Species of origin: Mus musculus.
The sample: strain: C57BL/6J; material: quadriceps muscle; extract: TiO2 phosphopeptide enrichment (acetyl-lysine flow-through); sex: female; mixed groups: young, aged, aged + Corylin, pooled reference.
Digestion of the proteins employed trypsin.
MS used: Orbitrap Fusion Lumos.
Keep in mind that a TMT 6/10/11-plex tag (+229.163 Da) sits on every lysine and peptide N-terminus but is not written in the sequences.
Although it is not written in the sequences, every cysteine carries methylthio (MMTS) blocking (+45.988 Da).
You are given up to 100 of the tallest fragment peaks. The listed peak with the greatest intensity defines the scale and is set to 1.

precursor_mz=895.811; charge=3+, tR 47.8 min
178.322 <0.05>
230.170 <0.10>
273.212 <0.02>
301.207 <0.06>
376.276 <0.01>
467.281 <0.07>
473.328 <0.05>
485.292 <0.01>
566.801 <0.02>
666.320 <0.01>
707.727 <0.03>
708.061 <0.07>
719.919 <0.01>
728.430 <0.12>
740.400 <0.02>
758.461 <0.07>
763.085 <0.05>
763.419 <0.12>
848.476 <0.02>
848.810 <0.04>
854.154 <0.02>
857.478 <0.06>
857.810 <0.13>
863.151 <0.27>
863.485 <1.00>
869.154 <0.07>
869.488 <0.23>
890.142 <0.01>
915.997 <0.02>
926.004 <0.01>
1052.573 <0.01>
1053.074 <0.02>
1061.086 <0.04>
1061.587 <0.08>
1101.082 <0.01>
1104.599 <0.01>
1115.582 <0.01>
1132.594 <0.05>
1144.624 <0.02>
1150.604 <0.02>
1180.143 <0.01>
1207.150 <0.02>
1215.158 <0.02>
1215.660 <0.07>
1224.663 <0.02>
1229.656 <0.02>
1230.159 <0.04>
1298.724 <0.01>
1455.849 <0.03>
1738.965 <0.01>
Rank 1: APS(+79.97)PREPGEPPLFSRPSTPK (high, 90%)
Modifications: phosphorylation on S3
Chemical formula: C112[13C]8H192N29[15N]2O36P
Explained intensity: 37%
Protein's organism: Mus musculus
Matched peaks: 230.170 whole tag, 273.212 a1, 301.207 b1, 376.276 y1, 467.281 b3-H3PO4, 473.328 y2, 566.801 b9-H3PO4(2+), 666.320 int PREPGE, 707.727 y17(3+), 708.061 y17(3+)+i, 719.919 y11-NH3(2+), 728.430 y11(2+), 758.461 y5, 863.151 p-H3PO4(3+), 890.142 p-NH3(3+), 926.004 y15-NH3(2+), 1052.573 y17-NH3(2+), 1053.074 y17-NH3(2+)+i, 1061.086 y17(2+), 1061.587 y17(2+)+i, 1132.594 b9-H3PO4, 1229.656 b10-H3PO4, 1455.849 y11, 1738.965 y14